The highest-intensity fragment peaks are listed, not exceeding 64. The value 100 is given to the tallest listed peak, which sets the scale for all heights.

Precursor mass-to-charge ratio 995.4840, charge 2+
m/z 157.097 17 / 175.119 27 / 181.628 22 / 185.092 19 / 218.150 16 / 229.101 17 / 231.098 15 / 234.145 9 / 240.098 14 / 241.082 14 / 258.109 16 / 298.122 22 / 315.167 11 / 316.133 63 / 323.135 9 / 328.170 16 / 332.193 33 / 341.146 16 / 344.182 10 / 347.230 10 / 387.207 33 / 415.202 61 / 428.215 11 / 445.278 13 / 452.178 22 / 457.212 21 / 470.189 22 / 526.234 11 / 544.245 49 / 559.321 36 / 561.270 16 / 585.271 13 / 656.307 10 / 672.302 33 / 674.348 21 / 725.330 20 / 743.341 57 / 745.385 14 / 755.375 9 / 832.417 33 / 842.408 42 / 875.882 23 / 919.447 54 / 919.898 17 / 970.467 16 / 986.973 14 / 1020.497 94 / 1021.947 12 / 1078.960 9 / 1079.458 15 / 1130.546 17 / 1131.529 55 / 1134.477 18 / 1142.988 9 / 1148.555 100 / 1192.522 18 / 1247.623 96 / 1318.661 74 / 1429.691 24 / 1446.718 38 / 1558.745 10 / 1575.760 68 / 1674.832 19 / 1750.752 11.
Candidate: SPMVEQAVQTSSADNLNAK 99%
Modified residues: none
Chemical formula: C81H136N24O32S
Explained intensity: 81%
Observed mass: 1988.953 Da
Order taken from the database: S1-P2, A18-K19
Peak assignments:
m/z 157.097 17 a2 / 175.119 27 n/a / 181.628 22 n/a / 185.092 19 b2 / 218.150 16 y2 / 229.101 17 internal PM / 231.098 15 n/a / 234.145 9 n/a / 240.098 14 internal EQ-H2O / 241.082 14 n/a / 258.109 16 internal EQ / 298.122 22 b3-H2O / 315.167 11 y3-NH3 / 316.133 63 b3 / 323.135 9 n/a / 328.170 16 internal PMV / 332.193 33 y3 / 341.146 16 n/a / 344.182 10 n/a / 347.230 10 n/a / 387.207 33 a4 / 415.202 61 b4 / 428.215 11 internal VEQA / 445.278 13 y4 / 452.178 22 n/a / 457.212 21 internal PMVE / 470.189 22 n/a / 526.234 11 b5-H2O / 544.245 49 b5 / 559.321 36 y5 / 561.270 16 n/a / 585.271 13 internal PMVEQ / 656.307 10 internal PMVEQA / 672.302 33 b6 / 674.348 21 y6 / 725.330 20 b7-H2O / 743.341 57 b7 / 745.385 14 y7 / 755.375 9 n/a / 832.417 33 y8 / 842.408 42 b8 / 875.882 23 n/a / 919.447 54 y9 / 919.898 17 n/a / 970.467 16 b9 / 986.973 14 precursor-NH3^2+ / 1020.497 94 y10 / 1021.947 12 n/a / 1078.960 9 n/a / 1079.458 15 n/a / 1130.546 17 y11-H2O / 1131.529 55 y11-NH3 / 1134.477 18 n/a / 1142.988 9 n/a / 1148.555 100 y11 / 1192.522 18 n/a / 1247.623 96 y12 / 1318.661 74 y13 / 1429.691 24 y14-NH3 / 1446.718 38 y14 / 1558.745 10 y15-NH3 / 1575.760 68 y15 / 1674.832 19 y16 / 1750.752 11 n/a.

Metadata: Sample: Cricetulus griseus. Experimental condition: strain: CHO-K1GS (non-antibody producing); material: cell pellet; medium: CD FortiCHO with 4 mM L-glutamine; treatment: cycloheximide before harvest; dose: 100 µg/ml for 5 min; time: 96 h (exponential phase). The protease here was trypsin. Acquisition: HCD on Orbitrap Eclipse.